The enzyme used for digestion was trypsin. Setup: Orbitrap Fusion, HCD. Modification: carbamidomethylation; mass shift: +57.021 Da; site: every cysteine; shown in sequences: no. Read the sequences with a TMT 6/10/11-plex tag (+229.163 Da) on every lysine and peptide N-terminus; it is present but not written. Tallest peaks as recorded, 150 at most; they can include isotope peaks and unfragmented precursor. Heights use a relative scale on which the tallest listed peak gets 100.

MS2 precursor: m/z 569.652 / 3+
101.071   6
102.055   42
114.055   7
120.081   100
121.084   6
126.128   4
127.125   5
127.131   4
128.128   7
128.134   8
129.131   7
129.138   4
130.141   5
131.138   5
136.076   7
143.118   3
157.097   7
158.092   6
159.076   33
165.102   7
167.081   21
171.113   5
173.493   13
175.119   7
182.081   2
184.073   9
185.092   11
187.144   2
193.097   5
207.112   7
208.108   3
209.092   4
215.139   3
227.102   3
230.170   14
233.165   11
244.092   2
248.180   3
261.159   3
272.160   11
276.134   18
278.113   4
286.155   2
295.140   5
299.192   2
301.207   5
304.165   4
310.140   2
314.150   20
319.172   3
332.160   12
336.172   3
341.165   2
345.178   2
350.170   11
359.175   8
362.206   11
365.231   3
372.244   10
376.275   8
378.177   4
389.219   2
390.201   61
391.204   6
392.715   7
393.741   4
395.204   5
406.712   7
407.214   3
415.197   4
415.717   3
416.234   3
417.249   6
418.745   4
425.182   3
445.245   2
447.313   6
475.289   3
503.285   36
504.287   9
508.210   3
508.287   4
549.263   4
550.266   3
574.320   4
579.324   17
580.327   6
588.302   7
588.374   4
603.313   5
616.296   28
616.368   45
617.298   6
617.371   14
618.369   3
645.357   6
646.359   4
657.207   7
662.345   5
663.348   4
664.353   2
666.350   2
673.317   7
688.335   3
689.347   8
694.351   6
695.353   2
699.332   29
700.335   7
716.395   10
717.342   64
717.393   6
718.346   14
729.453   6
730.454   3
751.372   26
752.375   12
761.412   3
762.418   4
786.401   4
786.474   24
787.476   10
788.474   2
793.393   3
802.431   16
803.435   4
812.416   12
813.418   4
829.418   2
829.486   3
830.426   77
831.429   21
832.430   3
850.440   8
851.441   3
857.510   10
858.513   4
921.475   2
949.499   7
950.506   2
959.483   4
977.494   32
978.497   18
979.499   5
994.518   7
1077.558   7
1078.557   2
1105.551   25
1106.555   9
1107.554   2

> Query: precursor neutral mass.
1705.934 Da, the result of (m/z minus 1.00728) times 3.

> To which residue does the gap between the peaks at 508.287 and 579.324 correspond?
The separation is 71.037, consistent with alanine (A) at residue mass 71.037.

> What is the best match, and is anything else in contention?
AAMLLGAVGDALGYR - 0.99

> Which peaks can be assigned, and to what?
- b4, 616.37
- b3, 503.29
- y7, 751.37
- b6, 786.47
- y5, 579.32
- whole tag, 230.17
- b4 isotope, 617.37
- y7 isotope, 752.38
- b2, 372.24
- b7, 857.51
- b6 isotope, 787.48
- b3 isotope, 504.29
- y8, 850.44
- reporter ion, 128.13
- y1, 175.12
- imm Y, 136.08
- reporter ion, 129.13
- reporter ion, 128.13
- b5, 729.45
- y5 isotope, 580.33
- y1-NH3, 158.09
- y6, 694.35
- reporter ion, 130.14
- reporter ion, 127.13
- reporter ion, 131.14
- y3, 395.20
- b1, 301.21
- y3-NH3, 378.18
- reporter ion, 127.13
- reporter ion, 126.13
- y4, 508.29
- b7 isotope, 858.51
- a4, 588.37
- reporter ion, 129.14
- a3, 475.29
- y8 isotope, 851.44
- b5 isotope, 730.45
- b4 2nd isotope, 618.37
- y6 isotope, 695.35
- b6 2nd isotope, 788.47
- y9, 921.48

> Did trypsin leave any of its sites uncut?
None present.

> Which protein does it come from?
Inactive ADP-ribosyltransferase ARH2 (ADPRHL1, A0A4X1U197), residues 6 to 20.

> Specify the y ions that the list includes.
y1, y3, y4, y5, y6, y7, y8 and y9.